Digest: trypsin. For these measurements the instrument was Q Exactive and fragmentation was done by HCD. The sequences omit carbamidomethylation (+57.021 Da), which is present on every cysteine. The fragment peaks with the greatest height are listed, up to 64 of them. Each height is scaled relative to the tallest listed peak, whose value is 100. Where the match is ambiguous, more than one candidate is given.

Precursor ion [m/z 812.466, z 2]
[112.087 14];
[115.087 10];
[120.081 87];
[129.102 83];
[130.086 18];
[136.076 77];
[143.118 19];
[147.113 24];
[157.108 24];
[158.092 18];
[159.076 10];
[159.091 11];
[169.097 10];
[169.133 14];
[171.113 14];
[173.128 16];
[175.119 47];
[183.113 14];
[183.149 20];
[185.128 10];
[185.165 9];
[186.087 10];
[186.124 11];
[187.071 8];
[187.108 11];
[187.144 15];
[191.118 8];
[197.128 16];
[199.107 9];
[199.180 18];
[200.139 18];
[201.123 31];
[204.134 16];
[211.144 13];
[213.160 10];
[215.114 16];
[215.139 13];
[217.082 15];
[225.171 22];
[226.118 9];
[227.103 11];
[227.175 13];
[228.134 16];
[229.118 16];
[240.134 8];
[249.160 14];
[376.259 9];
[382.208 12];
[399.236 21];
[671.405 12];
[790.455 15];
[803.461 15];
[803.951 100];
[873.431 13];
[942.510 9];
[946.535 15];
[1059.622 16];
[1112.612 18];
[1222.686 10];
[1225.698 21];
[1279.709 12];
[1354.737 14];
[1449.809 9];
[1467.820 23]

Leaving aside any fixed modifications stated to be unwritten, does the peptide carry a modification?
Nope.

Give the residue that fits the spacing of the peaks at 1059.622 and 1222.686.
The match is tyrosine (Y): gap 163.064, residue mass 163.063.

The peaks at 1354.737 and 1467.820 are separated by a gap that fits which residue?
Gap: 113.083 | Match: leucine or isoleucine (L/I) | Residue mass: 113.084

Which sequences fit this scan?
RIEIGLTYIYGIGR (secure, 99%)

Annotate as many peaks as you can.
803.951: p-NH3(2+); 136.076: immonium Y; 175.119: y(1); 157.108: y(1)-H2O; 1467.820: y(13); 399.236: b(3); 1225.698: y(11); 158.092: y(1)-NH3; 1112.612: y(10); 228.134: int. GIG; 215.114: y(2)-NH3; 1059.622: b(9); 803.461: p-H2O(2+); 946.535: b(8); 1354.737: y(12); 112.087: immonium R-NH3; 382.208: b(3)-NH3; 1279.709: b(11); 1222.686: b(10); 942.510: y(8); 1449.809: b(13)

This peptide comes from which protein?
Small ribosomal subunit protein uS13 (rpsM, C7GCX8), residues 20 to 33.

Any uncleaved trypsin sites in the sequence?
Yes, 1; the enzyme did not cut after R1.

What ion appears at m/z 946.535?
At m/z 946.535 the ion is b(8), which denotes the first 8 residues (RIEIGLTY), charge 1+.